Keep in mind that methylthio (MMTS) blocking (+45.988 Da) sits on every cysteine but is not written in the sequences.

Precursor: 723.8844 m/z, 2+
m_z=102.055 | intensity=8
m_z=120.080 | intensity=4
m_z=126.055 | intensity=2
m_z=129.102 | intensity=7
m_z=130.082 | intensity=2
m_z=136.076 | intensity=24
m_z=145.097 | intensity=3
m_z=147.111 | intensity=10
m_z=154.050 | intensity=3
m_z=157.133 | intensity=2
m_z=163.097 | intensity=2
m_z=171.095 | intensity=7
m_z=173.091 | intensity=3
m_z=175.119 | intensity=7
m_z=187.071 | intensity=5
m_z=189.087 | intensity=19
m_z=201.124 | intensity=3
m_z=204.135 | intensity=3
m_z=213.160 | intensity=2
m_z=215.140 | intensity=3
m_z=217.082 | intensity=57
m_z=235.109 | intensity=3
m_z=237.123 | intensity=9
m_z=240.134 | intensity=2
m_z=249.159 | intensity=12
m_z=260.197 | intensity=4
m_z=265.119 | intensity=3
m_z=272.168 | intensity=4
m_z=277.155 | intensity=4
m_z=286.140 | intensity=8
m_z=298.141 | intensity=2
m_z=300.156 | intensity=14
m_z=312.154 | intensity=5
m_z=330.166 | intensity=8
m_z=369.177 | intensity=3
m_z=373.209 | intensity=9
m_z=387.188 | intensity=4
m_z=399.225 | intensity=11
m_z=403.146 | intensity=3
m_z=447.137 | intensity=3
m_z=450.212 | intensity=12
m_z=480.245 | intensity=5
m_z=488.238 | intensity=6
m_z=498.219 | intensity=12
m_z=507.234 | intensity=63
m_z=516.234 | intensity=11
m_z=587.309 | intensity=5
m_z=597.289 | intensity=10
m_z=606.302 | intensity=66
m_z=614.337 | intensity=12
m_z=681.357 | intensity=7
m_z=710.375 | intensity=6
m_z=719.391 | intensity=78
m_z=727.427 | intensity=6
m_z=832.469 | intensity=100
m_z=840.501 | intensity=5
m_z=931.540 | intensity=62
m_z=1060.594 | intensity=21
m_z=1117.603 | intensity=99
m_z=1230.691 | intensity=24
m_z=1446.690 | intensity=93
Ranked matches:
1) SEIGEVLLVGGMSR, almost certain, 99%
Chemical formula: C61H107N17O21S | Calculated monoisotopic mass: 1445.7548 Da | Precursor error: -0.4 ppm | Bonds covered: 10 of 13 | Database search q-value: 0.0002 | From protein: Stress-70 protein, mitochondrial (HSPA9, A0AAD8CYP3) | Residues: 382-395
Marked peaks: 102.06 = immonium E, 175.12 = y1+, 187.07 = internal GE, 189.09 = a2+, 213.16 = internal VL, 217.08 = b2+, 286.14 = internal GEV, 300.16 = internal EIG, 312.15 = b3-H2O+, 330.17 = b3+, 369.18 = b4-H2O+, 387.19 = b4+, 399.23 = internal IGEV, 450.21 = y4+, 488.24 = a5+, 498.22 = b5-H2O+, 507.23 = y5+, 516.23 = b5+, 597.29 = b6-H2O+, 606.30 = y6+, 710.38 = b7-H2O+, 719.39 = y7+, 832.47 = y8+, 931.54 = y9+, 1060.59 = y10+, 1117.60 = y11+, 1230.69 = y12+

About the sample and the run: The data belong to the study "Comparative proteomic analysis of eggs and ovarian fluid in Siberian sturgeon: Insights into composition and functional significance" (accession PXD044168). The sample was taken from Acipenser baerii. The protease used was trypsin. For these measurements the instrument was Orbitrap Exploris 480.